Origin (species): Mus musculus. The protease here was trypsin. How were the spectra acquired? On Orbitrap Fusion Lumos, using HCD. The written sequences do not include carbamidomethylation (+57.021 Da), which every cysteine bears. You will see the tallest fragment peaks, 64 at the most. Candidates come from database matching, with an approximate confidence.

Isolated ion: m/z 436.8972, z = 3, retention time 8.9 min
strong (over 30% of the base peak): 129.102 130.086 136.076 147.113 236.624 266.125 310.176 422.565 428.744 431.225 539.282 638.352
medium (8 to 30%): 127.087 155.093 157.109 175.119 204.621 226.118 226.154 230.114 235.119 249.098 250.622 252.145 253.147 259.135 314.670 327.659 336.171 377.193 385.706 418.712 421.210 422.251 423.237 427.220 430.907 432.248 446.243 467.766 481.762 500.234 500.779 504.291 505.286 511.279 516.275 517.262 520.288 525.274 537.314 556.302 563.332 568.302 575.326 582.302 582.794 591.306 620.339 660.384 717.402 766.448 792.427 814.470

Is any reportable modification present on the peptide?
Yes. Modification entry: carbamylation on K5.

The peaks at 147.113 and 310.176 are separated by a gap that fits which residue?
Here the gap is 163.063, a match for tyrosine (Y) with its residue mass of 163.063.

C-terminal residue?
K (lysine).

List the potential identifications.
HQPHK(+43.01)VTQYK, probability 0.90

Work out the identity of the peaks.
y1-18 (129.102), y1-17 (130.086), immonium Y (136.076), y1 (147.113), b2-17 (249.098), b4^2 (250.622), b2 (266.125), y2 (310.176), b5-17^2 (327.659), b5^2 (336.171), b6-17^2 (377.193), b6^2 (385.706), y3-17 (421.210), b7-18^2 (427.220), precursor-17^3 (431.225), b4 (500.234), internal PHK(+43.01)V (505.286), y4 (539.282), y5-18 (620.339), y5 (638.352), y6-17 (792.427)

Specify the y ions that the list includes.
y1, y2, y4 and y5.

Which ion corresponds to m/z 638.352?
That peak, m/z 638.352, is y5: the last 5 residues (VTQYK), charge 1+.

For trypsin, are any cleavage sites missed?
The peptide contains none.

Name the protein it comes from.
Large ribosomal subunit protein eL42 (Rpl36a, P83882), residues 18 to 27.